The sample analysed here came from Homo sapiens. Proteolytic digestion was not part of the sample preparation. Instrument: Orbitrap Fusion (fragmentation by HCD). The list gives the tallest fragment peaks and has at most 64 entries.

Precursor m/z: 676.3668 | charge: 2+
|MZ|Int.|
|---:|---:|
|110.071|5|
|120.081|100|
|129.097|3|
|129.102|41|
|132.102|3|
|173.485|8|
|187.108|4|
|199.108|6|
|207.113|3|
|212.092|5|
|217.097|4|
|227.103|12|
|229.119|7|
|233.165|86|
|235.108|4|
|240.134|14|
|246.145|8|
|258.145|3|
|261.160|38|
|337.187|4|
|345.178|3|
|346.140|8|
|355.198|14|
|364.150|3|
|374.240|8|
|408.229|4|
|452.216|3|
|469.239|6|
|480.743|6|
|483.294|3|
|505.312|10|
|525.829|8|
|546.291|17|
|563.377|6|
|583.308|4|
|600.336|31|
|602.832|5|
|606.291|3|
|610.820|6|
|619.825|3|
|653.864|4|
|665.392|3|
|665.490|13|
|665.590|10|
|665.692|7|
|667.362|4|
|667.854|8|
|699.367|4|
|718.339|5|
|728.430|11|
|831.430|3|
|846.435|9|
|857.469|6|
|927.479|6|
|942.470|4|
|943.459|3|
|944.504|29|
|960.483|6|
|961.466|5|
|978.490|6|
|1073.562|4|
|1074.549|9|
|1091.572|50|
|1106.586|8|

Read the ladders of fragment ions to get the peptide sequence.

The precursor is at m/z 676.3668, its charge is 2+, and its neutral mass is 1350.719 Da.

y fragments, read from the C-terminus, starting with one water and one proton (19.018):
y1 132.102: +113.084 = L/I
y2 246.145: +114.043 = N
y3 374.240: +128.095 = K
y5 600.336: +226.096 = a mass that would fit E + P
y6 728.430: +128.094 = K
y7 857.469: +129.039 = E
y8 944.504: +87.035 = S
y9 1091.572: +147.068 = F
Whole peptide (MH+) minus the last y ion: 260.15 = a mass that would fit F + L/I

b series (read from the N-terminus; start 1.007, a proton):
b2 261.160: +260.153 = a mass that would fit F + L/I
b3 408.229: +147.069 = F
b(n) 978.490: +570.261 = an unresolved gap
b(n) 1106.586: +128.096 = K
Last b ion to MH+ minus water: 227.13 = a mass that would fit A + R, or L/I + N, or Q + V

Result: <260.153>FSEK<226.096>KNL, incomplete where a mass is shown. L is written for L/I.

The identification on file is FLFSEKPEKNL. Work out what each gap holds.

FL weighs 260.152, for the gap of 260.153.
PE weighs 226.095, for the gap of 226.096.
Total: 1350.718 Da calculated, 1350.719 Da from the precursor.

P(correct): 99%
Assigned peaks: imm F = 120.08 | a2+ = 233.17 | y9+ = 1091.57 | b2+ = 261.16 | y5+ = 600.34 | y8+ = 944.50 | y9++ = 546.29 | internal EK-H2O = 240.13 | internal EKP = 355.20 | internal PE = 227.10 | y6+ = 728.43 | y9-NH3+ = 1074.55 | y3+ = 374.24 | b9+ = 1106.59 | p-NH3++ = 667.85 | y2+ = 246.15 | internal FSE-H2O = 346.14 | y2-NH3+ = 229.12 | internal PE-CO = 199.11 | b8-H2O++ = 480.74 | y7+ = 857.47 | b8-H2O+ = 960.48 | b8+ = 978.49 | b10++ = 610.82 | internal PEKN = 469.24 | y8-NH3+ = 927.48 | y10++ = 602.83 | b8-NH3+ = 961.47 | p-H2O++ = 667.36 | b3+ = 408.23 | y9-H2O+ = 1073.56 | y5-NH3+ = 583.31 | internal EKP-H2O = 337.19 | internal FS = 235.11 | internal FS-H2O = 217.10 | internal FS-CO = 207.11 | internal EK = 258.15 | y1+ = 132.10 | internal SEK = 345.18 | internal KPEK = 483.29 | b5-H2O+ = 606.29 | internal FSE = 364.15